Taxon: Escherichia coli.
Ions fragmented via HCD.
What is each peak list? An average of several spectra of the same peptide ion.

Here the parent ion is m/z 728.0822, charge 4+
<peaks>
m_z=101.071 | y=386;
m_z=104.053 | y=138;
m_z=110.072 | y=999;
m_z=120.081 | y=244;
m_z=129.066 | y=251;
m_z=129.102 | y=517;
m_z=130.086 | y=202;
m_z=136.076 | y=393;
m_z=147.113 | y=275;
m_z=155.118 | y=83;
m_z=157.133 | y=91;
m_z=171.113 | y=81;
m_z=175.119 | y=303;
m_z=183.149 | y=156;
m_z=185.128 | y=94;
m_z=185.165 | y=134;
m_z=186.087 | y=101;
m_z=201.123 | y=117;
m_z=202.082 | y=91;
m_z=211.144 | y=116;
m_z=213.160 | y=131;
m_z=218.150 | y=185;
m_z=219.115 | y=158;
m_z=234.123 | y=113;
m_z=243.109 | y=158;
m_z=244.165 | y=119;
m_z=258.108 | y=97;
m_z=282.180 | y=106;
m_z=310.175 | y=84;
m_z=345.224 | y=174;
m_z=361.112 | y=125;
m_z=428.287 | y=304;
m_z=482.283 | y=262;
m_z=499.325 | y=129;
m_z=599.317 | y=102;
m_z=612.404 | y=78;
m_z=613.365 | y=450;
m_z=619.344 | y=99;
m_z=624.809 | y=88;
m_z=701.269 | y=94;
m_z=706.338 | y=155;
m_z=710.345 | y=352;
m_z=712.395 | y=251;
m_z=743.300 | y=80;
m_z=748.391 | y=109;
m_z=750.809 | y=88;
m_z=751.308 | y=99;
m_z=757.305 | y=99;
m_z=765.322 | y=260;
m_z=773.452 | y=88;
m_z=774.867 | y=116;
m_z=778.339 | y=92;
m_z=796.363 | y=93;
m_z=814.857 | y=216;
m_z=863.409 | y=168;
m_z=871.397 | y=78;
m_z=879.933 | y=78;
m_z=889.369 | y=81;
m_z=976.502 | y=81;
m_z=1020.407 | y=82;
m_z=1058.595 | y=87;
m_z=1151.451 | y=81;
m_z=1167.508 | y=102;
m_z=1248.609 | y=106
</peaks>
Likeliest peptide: M[Oxidation]VDFHGWMMPLHYGSQIDEHHAVR (confidence 80%); else MVDFHGWM[Oxidation]MPLHYGSQIDEHHAVR (confidence 15%)
Protein match: Aminomethyltransferase (gcvT, P27248); Organism: Escherichia coli
Fragment matches (top candidate):
- 175.119: y1
- 345.224: y3
- 482.283: y4
- 619.344: y5
- 310.175: y5++
- 748.391: y6
- 863.409: y7
- 976.502: y8
- 1248.609: y11
- 624.809: y11++
- 706.338: y12++
- 774.867: y13++
- 879.933: y15++
- 889.369: b7
- 1020.407: b8
- 1151.451: b9
- 219.115: a2
- 101.071: immonium Q
- 104.053: immonium M
- 110.072: immonium H
- 120.081: immonium F
- 136.076: immonium Y